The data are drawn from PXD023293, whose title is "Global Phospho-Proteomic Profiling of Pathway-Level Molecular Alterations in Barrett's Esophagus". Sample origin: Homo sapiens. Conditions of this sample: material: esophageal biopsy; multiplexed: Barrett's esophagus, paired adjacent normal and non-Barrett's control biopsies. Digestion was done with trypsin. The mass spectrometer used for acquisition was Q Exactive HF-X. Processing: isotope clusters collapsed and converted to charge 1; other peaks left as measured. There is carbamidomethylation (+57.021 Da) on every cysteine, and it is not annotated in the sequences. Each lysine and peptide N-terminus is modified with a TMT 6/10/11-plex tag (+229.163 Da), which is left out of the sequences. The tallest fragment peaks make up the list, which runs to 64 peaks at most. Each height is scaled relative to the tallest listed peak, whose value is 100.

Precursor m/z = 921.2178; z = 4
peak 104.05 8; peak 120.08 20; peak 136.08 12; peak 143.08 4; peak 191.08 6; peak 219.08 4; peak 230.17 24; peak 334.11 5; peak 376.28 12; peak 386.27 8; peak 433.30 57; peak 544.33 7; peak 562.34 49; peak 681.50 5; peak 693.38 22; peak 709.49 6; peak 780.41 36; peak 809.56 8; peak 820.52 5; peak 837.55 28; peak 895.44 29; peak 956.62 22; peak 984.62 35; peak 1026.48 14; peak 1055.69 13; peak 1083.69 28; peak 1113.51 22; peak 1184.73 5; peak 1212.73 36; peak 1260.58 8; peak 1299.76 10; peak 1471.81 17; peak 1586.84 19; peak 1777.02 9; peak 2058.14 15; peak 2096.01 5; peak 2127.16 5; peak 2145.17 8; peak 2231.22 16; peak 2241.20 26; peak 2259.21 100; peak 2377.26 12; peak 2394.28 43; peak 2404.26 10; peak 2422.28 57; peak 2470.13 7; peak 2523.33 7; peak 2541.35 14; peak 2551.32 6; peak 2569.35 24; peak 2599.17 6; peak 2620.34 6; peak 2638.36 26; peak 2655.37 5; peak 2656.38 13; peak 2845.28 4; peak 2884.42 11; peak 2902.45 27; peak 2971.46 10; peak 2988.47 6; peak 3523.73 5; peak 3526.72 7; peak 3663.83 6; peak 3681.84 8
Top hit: RPIIQFVESGDDKNSNYFSMDSMEGK, 0.99
Mods: only the fixed ones | Elemental formula: C152[13C]12H256N37[15N]3O51S2 | Precursor mass error: -0.1 ppm | Intensity explained: 94% | Backbone bonds with an ion: 21 of 25 | Protein match: Tripartite motif-containing protein 29 (TRIM29, Q14134) | Protein positions: 77-102 | Organism: Homo sapiens | Order not shown by the fragments: P2-I4, G10-D11, K13-N14
Matched peaks:
| m/z | ion |
|---|---|
| 2259.21 | b(16) |
| 2422.28 | b(17) |
| 433.30 | y(2) |
| 562.34 | y(3) |
| 2394.28 | a(17) |
| 780.41 | y(5) |
| 1212.73 | b(8) |
| 984.62 | b(6) |
| 895.44 | y(6) |
| 837.55 | b(5) |
| 1083.69 | b(7) |
| 2902.45 | b(21) |
| 2241.20 | b(16)-H2O |
| 2638.36 | b(19)-H2O |
| 230.17 | whole tag |
| 2569.35 | b(18) |
| 956.62 | a(6) |
| 693.38 | y(4) |
| 1113.51 | y(8) |
| 120.08 | immonium F |
| 1586.84 | b(12) |
| 1471.81 | b(11) |
| 2231.22 | a(16) |
| 2058.14 | b(14) |
| 2541.35 | a(18) |
| 1026.48 | y(7) |
| 1055.69 | a(7) |
| 2656.38 | b(19) |
| 376.28 | y(1) |
| 136.08 | immonium Y |
| 2884.42 | b(21)-H2O |
| 2404.26 | b(17)-H2O |
| 1299.76 | b(9) |
| 2971.46 | b(22)-H2O |
| 1260.58 | y(9) |
| 104.05 | immonium M |
| 2145.17 | b(15) |
| 3681.84 | precursor |
| 809.56 | a(5) |
| 386.27 | b(1) |
| 2470.13 | y(18) |
| 544.33 | y(3)-H2O |
| 2599.17 | y(19) |
| 709.49 | b(4) |
| 191.08 | internal-SM-CO |
| 2551.32 | b(18)-H2O |
| 820.52 | b(5)-NH3 |
| 2096.01 | y(14) |
| 2127.16 | b(15)-H2O |
| 1184.73 | a(8) |
| 681.50 | a(4) |
| 334.11 | internal-SMD |
| 2845.28 | y(21) |
| 219.08 | internal-SM |